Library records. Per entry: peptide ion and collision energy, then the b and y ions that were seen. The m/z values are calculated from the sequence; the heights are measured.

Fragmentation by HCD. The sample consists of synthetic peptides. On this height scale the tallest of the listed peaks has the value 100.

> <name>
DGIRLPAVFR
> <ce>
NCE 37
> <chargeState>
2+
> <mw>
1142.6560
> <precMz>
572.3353
#m/z,Int.,Annotation
175.119,20,y_1
286.140,3,b_3
295.176,1,y_5 2+
322.187,2,y_2
421.256,3,y_3
429.769,2,y_7 2+
442.241,6,b_4
486.311,1,y_8 2+
492.293,2,y_4
514.822,100,y_9 2+
555.325,3,b_5
589.346,36,y_5
702.430,17,y_6
723.415,10,b_7
822.483,11,b_8
969.552,3,b_9
//

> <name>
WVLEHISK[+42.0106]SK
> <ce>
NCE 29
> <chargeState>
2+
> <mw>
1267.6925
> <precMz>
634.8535
#m/z,Int.,Annotation
147.113,9,y_1
234.145,13,y_2
286.155,62,b_2
371.216,19,y_6 2+
399.239,12,b_3
404.250,7,y_3
435.738,6,y_7 2+
491.282,37,y_4
492.280,77,y_8 2+
528.282,7,b_4
541.814,31,y_9 2+
604.366,27,y_5
665.341,11,b_5
741.425,47,y_6
778.425,10,b_6
865.457,3,b_7
870.468,42,y_7
983.552,100,y_8
1035.562,4,b_8
1082.620,10,y_9
1122.594,5,b_9
//

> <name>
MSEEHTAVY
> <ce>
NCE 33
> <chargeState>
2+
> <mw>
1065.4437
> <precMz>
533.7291
#m/z,Int.,Annotation
182.081,100,y_1
219.080,13,b_2
281.150,16,y_2
307.616,1,b_5 2+
348.122,1,b_3
358.139,12,b_6 2+
393.658,11,b_7 2+
477.165,2,b_4
590.293,5,y_5
614.224,13,b_5
715.272,22,b_6
719.336,3,y_6
786.309,59,b_7
848.378,5,y_7
885.377,27,b_8
935.411,21,y_8
//

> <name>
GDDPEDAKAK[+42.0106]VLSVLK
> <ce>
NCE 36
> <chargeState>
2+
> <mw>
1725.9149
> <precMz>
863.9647
#m/z,Int.,Annotation
147.113,97,y_1
173.056,21,b_2
260.197,100,y_2
288.083,30,b_3
359.265,12,y_3
385.135,6,b_4
446.297,35,y_4
535.243,8,b_10 2+
549.866,7,y_10 2+
559.381,28,y_5
658.450,12,y_6
700.242,25,b_7
720.427,51,y_13 2+
828.555,12,y_7
899.374,15,b_9
899.592,43,y_8
1027.687,26,y_9
1069.480,23,b_10
1098.724,11,y_10
1168.548,12,b_11
1213.751,22,y_11
//

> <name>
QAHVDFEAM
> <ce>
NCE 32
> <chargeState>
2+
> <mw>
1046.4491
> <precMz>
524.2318
#m/z,Int.,Annotation
150.058,100,y_1
221.095,33,y_2
276.132,2,b_5 2+
337.162,26,b_3
349.666,2,b_6 2+
414.188,5,b_7 2+
436.230,11,b_4
551.257,16,b_5
698.326,26,b_6
827.368,44,b_7
898.405,15,b_8
//

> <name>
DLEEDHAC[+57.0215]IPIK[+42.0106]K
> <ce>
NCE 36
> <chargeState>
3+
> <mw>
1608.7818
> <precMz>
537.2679
#m/z,Int.,Annotation
147.113,22,y_1
229.118,26,b_2
264.181,13,y_4 2+
317.218,100,y_2
358.161,1,b_3
430.302,12,y_3
504.787,17,y_8 2+
527.355,96,y_4
562.300,8,y_9 2+
626.821,8,y_10 2+
640.439,10,y_5
691.343,20,y_11 2+
739.289,4,b_6
800.470,14,y_6
810.326,6,b_7
871.507,19,y_7
970.357,7,b_8
1008.566,1,y_8
1123.593,1,y_9
//

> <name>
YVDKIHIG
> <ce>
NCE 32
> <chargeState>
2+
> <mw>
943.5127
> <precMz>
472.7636
#m/z,Int.,Annotation
189.123,25,y_2
263.139,28,b_2
326.182,84,y_3
341.698,6,y_6 2+
378.166,5,b_3
378.706,9,b_6 2+
391.232,19,y_7 2+
435.248,4,b_7 2+
439.266,18,y_4
506.261,6,b_4
567.361,20,y_5
619.345,12,b_5
682.388,100,y_6
756.404,43,b_6
781.457,30,y_7
//

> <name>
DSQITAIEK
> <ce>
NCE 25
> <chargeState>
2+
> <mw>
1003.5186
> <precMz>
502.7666
#m/z,Int.,Annotation
147.113,18,y_1
203.066,24,b_2
276.155,27,y_2
281.166,1,y_5 2+
331.125,30,b_3
389.239,15,y_3
401.737,22,y_7 2+
444.209,12,b_4
445.253,8,y_8 2+
460.277,21,y_4
545.257,3,b_5
561.324,97,y_5
616.294,3,b_6
674.408,100,y_6
729.378,2,b_7
802.467,30,y_7
//

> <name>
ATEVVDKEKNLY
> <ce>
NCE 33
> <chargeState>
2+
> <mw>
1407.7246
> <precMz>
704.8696
#m/z,Int.,Annotation
173.092,58,b_2
182.081,22,y_1
295.165,27,y_2
302.135,100,b_3
401.203,63,b_4
409.208,3,y_3
455.237,7,y_7 2+
500.271,22,b_5
500.769,3,b_9 2+
504.772,7,y_8 2+
537.303,30,y_4
554.306,17,y_9 2+
557.791,33,b_10 2+
614.333,20,b_11 2+
615.298,17,b_6
618.827,13,y_10 2+
666.346,17,y_5
669.351,13,y_11 2+
743.393,3,b_7
794.441,28,y_6
872.436,17,b_8
909.468,53,y_7
1000.531,15,b_9
1008.536,55,y_8
1107.604,18,y_9
1114.574,10,b_10
1236.647,8,y_10
//

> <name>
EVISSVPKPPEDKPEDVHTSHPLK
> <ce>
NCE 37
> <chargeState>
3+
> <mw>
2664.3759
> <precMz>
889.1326
#m/z,Int.,Annotation
147.113,18,y_1
229.118,94,b_2
260.197,11,y_2
342.202,21,b_3
357.250,64,y_3
429.234,5,b_4
494.309,8,y_4
516.266,6,b_5
581.341,10,y_5
630.323,10,y_11 2+
682.388,15,y_6
694.370,5,y_12 2+
819.447,15,y_7
864.931,15,y_15 2+
913.458,100,y_16 2+
918.516,18,y_8
1026.031,8,y_18 2+
1033.542,8,y_9
1162.585,8,y_10
1259.638,40,y_11
1387.733,11,y_12
1503.805,5,b_14
1728.855,6,y_15
1825.908,6,y_16
//